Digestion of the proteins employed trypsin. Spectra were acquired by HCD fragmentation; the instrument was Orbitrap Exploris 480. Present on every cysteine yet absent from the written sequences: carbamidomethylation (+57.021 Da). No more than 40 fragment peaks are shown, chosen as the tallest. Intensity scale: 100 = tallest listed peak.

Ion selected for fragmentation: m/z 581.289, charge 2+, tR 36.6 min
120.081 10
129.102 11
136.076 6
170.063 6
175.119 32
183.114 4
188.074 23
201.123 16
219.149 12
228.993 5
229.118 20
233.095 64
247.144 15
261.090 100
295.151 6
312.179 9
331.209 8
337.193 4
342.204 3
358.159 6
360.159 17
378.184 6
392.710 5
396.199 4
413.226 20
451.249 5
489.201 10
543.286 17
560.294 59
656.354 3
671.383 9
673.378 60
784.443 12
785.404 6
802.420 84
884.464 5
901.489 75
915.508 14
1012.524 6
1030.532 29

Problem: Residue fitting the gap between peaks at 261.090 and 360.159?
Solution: A gap of 99.069 fits valine (V), residue mass 99.068.

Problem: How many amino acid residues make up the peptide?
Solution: 9 residues.

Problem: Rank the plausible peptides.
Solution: {"MEVEIFTHR": "very high"}

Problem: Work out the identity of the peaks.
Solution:
imm. F: 120.08
y1: 175.12
EV-CO internal: 201.12
EV internal: 229.12
a2: 233.10
b2: 261.09
y2-NH3: 295.15
y2: 312.18
y5^2: 337.19
VEI internal: 342.20
EVE internal: 358.16
b3: 360.16
y6-H2O^2: 392.71
y3-NH3: 396.20
y3: 413.23
y7^2: 451.25
b4: 489.20
y4: 560.29
y5-NH3: 656.35
y5: 673.38
y6: 802.42
y7-NH3: 884.46
y7: 901.49
y8-H2O: 1012.52
y8: 1030.53

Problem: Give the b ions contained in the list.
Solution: b2, b3 and b4.